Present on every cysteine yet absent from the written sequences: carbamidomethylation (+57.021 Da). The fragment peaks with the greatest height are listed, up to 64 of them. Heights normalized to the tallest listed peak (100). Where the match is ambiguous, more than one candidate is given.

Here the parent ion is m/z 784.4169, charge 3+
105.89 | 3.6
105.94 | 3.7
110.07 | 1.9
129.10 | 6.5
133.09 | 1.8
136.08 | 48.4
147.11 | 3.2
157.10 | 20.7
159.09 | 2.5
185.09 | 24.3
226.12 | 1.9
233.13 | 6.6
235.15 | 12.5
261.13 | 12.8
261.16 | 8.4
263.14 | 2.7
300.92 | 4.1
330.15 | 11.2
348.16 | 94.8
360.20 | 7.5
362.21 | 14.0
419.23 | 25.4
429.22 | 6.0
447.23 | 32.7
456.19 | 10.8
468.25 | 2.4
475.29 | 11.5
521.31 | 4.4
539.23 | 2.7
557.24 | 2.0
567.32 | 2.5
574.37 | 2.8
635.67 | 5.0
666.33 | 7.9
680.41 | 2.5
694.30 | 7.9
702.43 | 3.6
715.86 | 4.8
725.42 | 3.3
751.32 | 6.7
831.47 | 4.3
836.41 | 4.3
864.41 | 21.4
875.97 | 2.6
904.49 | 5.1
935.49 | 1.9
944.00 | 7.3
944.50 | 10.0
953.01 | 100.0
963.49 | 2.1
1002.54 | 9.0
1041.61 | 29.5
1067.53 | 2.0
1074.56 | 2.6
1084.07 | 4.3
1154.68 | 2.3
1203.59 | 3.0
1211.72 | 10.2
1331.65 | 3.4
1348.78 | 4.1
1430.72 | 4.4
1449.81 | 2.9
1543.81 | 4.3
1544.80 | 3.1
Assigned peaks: 147.11 is y_1 | 261.16 is y_2 | 362.21 is y_3 | 475.29 is y_4 | 574.37 is y_5 | 702.43 is y_6 | 831.47 is y_7 | 1041.61 is y_9 | 521.31 is y_9++ | 1154.68 is y_10 | 1211.72 is y_11 | 1348.78 is y_12 | 1449.81 is y_13 | 725.42 is y_13++ | 875.97 is y_15++ | 904.49 is y_16++ | 953.01 is y_17++ | 1002.54 is y_18++ | 1084.07 is y_19++ | 185.09 is b_2 | 348.16 is b_3 | 447.23 is b_4 | 129.10 is y_1-H2O | 944.00 is y_17-H2O++ | 944.50 is y_17-NH3++ | 330.15 is b_3-H2O | 429.22 is b_4-H2O | 157.10 is a_2 | 419.23 is a_4 | 233.13 is PY-CO internal | 235.15 is YV-CO internal | 261.13 is PY internal | 263.14 is YV internal | 360.20 is PYV internal | 456.19 is PGWD internal | 468.25 is PIEQ internal | 557.24 is PGWDT internal | 567.32 is PIEQV internal | 680.41 is PIEQVL internal | 694.30 is PGWDTH internal | 110.07 is imm(H) | 136.08 is imm(Y) | 159.09 is imm(W)
Interpretation: SPYVPGWDTHGLPIEQVLTNK
Confidence: 99%
Modified residues: none | Molecular formula: C108H163N27O32 | Precursor mass error: +14.1 ppm | Intensity explained: 86% | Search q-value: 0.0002 | Precursor neutral mass: 2350.229 Da

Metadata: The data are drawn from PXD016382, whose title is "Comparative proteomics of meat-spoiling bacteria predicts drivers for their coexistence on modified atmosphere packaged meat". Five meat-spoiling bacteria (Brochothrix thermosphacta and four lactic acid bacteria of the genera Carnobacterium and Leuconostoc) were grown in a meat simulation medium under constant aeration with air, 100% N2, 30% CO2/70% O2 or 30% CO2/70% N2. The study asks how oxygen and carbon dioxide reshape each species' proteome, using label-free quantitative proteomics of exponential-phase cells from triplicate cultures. Sample conditions: material: bacterial cells; medium: meat simulation medium; time: exponential growth phase. Protease for the digest: trypsin. MS2 spectra: HCD, acquired on Q Exactive HF-X.